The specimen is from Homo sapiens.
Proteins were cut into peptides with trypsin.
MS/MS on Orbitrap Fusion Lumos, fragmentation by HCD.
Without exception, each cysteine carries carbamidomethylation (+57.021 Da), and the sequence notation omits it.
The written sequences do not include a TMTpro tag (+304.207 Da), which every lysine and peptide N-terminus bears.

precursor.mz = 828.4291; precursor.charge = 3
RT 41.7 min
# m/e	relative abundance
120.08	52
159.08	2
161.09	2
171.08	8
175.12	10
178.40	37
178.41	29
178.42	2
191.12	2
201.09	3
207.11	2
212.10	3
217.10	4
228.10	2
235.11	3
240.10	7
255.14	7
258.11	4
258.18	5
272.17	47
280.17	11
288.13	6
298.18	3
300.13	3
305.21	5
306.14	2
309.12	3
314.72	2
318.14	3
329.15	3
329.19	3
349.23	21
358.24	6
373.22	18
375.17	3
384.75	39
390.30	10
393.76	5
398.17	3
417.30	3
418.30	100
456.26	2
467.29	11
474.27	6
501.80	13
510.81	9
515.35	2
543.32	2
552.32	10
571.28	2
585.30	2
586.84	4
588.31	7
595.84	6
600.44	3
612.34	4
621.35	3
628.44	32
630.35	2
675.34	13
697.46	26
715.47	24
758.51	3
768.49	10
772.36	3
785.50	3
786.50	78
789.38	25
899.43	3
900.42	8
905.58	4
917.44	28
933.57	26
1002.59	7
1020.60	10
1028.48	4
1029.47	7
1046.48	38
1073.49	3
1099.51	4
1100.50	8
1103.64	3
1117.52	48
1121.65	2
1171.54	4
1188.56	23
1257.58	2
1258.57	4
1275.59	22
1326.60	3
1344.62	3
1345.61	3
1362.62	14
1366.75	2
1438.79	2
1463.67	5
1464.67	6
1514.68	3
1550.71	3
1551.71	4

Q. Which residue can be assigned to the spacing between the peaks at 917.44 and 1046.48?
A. Between the peaks lies a gap of 129.04, matching glutamate (E), for which the residue mass is 129.04.

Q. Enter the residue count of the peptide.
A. A total of 21 residues.

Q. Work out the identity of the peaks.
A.
* 175.12 = y1 +R
* 272.17 = y2 +P
* 373.22 = y3 +T
* 474.27 = y4 +T
* 588.31 = y5 +N
* 675.34 = y6 +S
* 789.38 = y7 +N
* 917.44 = y8 +Q
* 1046.48 = y9 +E
* 1117.52 = y10 +A
* 1188.56 = y11 +A
* 1275.59 = y12 +S
* 1362.62 = y13 +S
* 1463.67 = y14 +T
* 1550.71 = y15 +S
* 418.30 = b1 +I
* 515.35 = b2 +P
* 628.44 = b3 +I
* 715.47 = b4 +S
* 786.50 = b5 +A
* 933.57 = b6 +F
* 1020.60 = b7 +S
* 1121.65 = b8 +T
* 1366.75 = b11 +SSA
* 255.14 = y2-NH3
* 456.26 = y4-H2O
* 571.28 = y5-NH3
* 772.36 = y7-NH3
* 899.43 = y8-H2O
* 900.42 = y8-NH3
* 1028.48 = y9-H2O
* 1029.47 = y9-NH3
* 1099.51 = y10-H2O
* 1100.50 = y10-NH3
* 1171.54 = y11-NH3
* 1257.58 = y12-H2O
* 1258.57 = y12-NH3
* 1344.62 = y13-H2O
* 1345.61 = y13-NH3
* 697.46 = b4-H2O
* 768.49 = b5-H2O
* 1002.59 = b7-H2O
* 1103.64 = b8-H2O
* 390.30 = a1
* 600.44 = a3
* 758.51 = a5
* 905.58 = a6
* 159.08 = internal-SA
* 201.09 = internal-AE
* 207.11 = internal-FS-CO
* 217.10 = internal-FS-H2O
* 235.11 = internal-FS
* 240.10 = internal-EQ-H2O
* 258.11 = internal-EQ
* 280.17 = internal-PIS-H2O
* 288.13 = internal-SAF-H2O
* 298.18 = internal-PIS
* 306.14 = internal-SAF
* 329.15 = internal-AEQ
* 120.08 = immonium F
* 305.21 = tag ion
* 1464.67 = y14 isotope
* 1551.71 = y15 isotope

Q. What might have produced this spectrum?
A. IPISAFSTSSAAEQNSNTTPR - secure